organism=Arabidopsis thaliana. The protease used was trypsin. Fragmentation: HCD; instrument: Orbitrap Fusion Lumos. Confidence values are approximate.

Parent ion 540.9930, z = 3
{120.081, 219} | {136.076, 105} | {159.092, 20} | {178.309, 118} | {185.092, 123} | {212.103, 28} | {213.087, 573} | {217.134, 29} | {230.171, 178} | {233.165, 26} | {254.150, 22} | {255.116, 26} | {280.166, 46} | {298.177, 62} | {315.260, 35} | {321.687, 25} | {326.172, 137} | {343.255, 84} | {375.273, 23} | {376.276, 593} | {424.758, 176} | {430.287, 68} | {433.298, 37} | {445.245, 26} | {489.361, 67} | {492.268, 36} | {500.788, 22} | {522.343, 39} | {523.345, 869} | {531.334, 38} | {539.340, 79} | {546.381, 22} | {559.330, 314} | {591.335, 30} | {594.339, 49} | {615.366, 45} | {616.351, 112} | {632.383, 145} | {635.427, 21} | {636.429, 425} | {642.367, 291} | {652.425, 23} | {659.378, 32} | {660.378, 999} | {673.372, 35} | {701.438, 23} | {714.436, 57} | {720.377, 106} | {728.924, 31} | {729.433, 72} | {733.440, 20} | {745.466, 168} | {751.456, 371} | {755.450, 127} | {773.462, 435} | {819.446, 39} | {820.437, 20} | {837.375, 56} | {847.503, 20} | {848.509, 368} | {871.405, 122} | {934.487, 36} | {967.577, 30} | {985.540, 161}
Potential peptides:
#1 (+229.16)-LSETIPDIFK(+229.16) (0.99)
Mods: a TMT 6/10/11-plex tag on the N-terminus and a TMT 6/10/11-plex tag on K10 | Calculated mass: 1619.9540 Da | Mass error: +2.0 ppm | Matched intensity: 79% | Cleavages seen: 9 of 9 | Precursor neutral mass: 1619.957 Da | Residues the ladder does not order: none
Assignments:
mz,ion
120.08,immonium F
185.09,internal PD-CO
213.09,internal PD
230.17,tag ion
315.26,a1
326.17,internal IPD
343.26,b1
376.28,y1
424.76,y5(2+)
430.29,b2
523.35,y2
531.33,a3
559.33,b3
632.38,a4
636.43,y3
642.37,b4-H2O
660.38,b4
733.44,y4-H2O
745.47,a5
751.46,y4
755.45,b5-H2O
773.46,b5
848.51,y5
985.54,b7